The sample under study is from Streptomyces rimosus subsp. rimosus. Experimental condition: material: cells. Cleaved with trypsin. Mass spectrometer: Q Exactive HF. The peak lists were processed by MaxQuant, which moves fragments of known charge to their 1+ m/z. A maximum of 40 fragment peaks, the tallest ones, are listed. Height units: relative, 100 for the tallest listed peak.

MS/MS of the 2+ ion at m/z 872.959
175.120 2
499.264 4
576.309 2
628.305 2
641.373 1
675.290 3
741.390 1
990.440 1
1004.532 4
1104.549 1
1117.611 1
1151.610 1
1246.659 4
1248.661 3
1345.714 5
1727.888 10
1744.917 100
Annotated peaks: {"precursor": 1744.917, "y(9)": 1004.532, "b(4)": 499.264, "y(11)": 1246.659, "y(1)": 175.120, "b(5)": 628.305, "b(6)": 741.390, "y(10)": 1117.611, "b(9)": 1104.549, "y(6)": 641.373}
Suggested sequence: NRLDEIPHELANPAR (highly likely)
Mods: none; Chemical formula: C74H121N25O24; Calculated mass: 1743.9016 Da; Explained intensity: 83%; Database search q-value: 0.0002; Species: Streptomyces rimosus; Measured neutral mass: 1743.903 Da